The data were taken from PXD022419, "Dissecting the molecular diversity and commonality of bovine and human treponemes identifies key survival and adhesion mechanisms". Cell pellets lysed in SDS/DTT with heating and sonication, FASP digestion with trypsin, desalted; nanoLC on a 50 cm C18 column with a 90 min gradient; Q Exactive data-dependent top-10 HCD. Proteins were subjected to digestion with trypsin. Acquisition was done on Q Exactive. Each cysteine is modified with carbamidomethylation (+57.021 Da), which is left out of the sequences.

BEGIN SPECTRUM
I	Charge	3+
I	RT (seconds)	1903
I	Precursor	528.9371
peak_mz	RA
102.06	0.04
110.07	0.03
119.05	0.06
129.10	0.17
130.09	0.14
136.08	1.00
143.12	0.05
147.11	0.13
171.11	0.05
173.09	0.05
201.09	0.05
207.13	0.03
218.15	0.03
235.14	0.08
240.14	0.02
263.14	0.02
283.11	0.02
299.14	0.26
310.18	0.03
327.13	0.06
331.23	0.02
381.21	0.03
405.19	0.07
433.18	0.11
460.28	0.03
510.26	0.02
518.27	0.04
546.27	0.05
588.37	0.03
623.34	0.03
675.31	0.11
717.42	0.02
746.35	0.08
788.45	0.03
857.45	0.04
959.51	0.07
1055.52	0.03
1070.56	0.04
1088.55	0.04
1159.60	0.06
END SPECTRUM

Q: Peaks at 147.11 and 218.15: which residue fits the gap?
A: Taking the difference yields 71.04, in agreement with alanine (A), residue mass 71.04.

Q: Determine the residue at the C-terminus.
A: Residue: lysine (K).

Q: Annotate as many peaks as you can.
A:
y1: 147.11
y2: 218.15
y3: 331.23
y4: 460.28
y5: 588.37
y6: 717.42
y7: 788.45
y9: 959.51
y10: 1088.55
y11: 1159.60
b2: 327.13
y1-H2O: 129.10
y1-NH3: 130.09
y10-H2O: 1070.56
a2: 299.14
VA-CO internal: 143.12
VA internal: 171.11
AE-CO internal: 173.09
AE internal: 201.09
YV-CO internal: 235.14
YV internal: 263.14
immonium E: 102.06
immonium Y: 136.08

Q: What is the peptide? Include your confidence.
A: YYVAEGNAEKELAK 99%